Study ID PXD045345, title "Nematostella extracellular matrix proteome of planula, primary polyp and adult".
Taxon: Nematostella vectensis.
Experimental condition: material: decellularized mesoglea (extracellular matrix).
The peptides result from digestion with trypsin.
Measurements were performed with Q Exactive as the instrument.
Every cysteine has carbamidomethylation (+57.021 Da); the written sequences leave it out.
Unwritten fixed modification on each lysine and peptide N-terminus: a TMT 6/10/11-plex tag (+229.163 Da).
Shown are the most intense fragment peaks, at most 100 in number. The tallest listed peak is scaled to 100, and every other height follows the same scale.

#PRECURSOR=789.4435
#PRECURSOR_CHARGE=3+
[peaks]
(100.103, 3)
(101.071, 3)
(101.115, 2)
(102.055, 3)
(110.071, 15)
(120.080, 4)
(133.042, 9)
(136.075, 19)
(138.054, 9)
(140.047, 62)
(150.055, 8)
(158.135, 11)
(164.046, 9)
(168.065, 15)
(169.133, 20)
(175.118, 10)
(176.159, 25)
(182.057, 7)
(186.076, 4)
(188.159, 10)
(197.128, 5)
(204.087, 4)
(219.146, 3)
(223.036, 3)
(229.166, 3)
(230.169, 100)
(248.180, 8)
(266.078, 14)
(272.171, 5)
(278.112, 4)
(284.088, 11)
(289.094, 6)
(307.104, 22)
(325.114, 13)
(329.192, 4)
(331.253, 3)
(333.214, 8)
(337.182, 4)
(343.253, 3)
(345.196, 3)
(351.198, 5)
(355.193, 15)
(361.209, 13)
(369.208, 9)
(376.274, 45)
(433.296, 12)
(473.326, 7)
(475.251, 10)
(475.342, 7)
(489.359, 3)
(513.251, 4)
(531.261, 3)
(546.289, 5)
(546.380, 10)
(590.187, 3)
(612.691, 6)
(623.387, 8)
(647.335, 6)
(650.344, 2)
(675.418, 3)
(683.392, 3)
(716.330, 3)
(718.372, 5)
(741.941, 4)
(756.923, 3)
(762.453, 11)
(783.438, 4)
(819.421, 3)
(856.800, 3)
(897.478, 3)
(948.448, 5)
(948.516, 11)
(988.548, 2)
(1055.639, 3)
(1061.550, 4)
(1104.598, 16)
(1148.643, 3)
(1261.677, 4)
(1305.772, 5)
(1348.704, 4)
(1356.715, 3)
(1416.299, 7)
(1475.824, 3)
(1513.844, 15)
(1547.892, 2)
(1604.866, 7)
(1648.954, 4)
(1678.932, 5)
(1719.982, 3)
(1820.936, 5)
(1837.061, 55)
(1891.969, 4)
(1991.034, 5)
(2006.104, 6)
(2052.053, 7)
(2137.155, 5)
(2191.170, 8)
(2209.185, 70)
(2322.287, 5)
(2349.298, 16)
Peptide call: MNATATELKGESEAVK
P(correct): 0.99
Molecular formula: C93[13C]12H179N22[15N]3O33S
Monoisotopic mass: 2365.3131 Da
Matched intensity: 30%
Bonds covered: 14 of 15
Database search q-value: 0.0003
Protein's organism: Nematostella vectensis
Residues whose order the peaks leave open: E7-L8
Peak labels:
m/z 102.055: imm E
m/z 230.169: cleaved tag
m/z 333.214: a1
m/z 361.209: b1
m/z 376.274: y1
m/z 475.251: b2
m/z 475.342: y2
m/z 546.289: b3
m/z 546.380: y3
m/z 647.335: b4
m/z 675.418: y4
m/z 718.372: b5
m/z 762.453: y5
m/z 783.438: precursor-H2O+++
m/z 819.421: b6
m/z 948.516: y7
m/z 1061.550: b8
m/z 1305.772: y8
m/z 1475.824: b10
m/z 1547.892: y10
m/z 1604.866: b11
m/z 1648.954: y11
m/z 1719.982: y12
m/z 1820.936: b13
m/z 1891.969: b14
m/z 1991.034: b15
m/z 2006.104: y15